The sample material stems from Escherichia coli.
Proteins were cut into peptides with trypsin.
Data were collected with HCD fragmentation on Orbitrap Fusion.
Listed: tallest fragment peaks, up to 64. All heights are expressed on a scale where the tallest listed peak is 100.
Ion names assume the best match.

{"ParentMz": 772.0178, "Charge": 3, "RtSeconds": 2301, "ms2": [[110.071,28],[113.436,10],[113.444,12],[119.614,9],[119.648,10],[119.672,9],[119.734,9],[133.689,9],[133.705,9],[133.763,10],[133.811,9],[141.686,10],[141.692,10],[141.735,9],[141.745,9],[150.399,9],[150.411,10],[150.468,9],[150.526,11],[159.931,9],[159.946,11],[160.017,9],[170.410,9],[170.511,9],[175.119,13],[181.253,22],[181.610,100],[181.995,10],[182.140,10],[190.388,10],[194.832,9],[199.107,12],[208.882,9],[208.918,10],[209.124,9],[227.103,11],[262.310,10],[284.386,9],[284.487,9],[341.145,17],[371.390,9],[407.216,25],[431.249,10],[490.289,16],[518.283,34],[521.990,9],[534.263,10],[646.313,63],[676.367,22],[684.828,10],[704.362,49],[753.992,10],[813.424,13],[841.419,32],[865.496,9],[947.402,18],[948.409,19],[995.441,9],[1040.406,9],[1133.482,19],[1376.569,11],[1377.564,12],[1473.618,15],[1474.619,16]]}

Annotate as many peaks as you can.
110.071 immonium H, 175.119 y_1, 341.145 internal PEN, 431.249 b_2, 490.289 a_3, 518.283 b_3, 534.263 b_7^2, 646.313 y_5, 704.362 b_4, 813.424 a_5, 841.419 b_5, 947.402 y_8, 948.409 y_8 iso1, 1133.482 y_9, 1376.569 y_11, 1377.564 y_11 iso1, 1473.618 y_12, 1474.619 y_12 iso1

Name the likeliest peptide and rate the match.
(+229.16)-SNSWHPENWGEDGPWMR - 0.99

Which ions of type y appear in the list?
y1, y5, y8, y9, y11 and y12.